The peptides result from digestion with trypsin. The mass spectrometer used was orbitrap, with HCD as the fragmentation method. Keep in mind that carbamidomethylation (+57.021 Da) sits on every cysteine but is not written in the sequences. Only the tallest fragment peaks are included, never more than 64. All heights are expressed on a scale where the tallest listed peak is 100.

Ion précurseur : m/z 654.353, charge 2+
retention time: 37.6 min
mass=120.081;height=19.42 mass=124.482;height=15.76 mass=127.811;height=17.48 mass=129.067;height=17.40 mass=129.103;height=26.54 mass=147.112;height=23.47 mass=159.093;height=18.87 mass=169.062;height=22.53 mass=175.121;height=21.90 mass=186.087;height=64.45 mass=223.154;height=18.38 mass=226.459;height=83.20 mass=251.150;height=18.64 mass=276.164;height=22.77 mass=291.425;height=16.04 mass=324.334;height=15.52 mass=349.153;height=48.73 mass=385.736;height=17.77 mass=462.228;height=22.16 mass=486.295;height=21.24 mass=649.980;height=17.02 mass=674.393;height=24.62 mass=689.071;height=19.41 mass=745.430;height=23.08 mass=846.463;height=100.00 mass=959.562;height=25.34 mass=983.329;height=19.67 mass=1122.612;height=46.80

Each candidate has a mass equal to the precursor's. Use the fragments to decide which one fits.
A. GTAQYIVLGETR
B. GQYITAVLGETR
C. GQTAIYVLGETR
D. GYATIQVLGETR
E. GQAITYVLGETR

Result: B, GQYITAVLGETR. Matched b and y ions per candidate: 5 for A, 10 for B, 7 for C, 5 for D and 7 for E.

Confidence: confident, 99%
Matched peaks:
169.062: b2-NH3
175.121: y1
186.087: b2
276.164: y2
349.153: b3
462.228: b4
674.393: y6
745.430: y7
846.463: b8
959.562: y9
1122.612: y10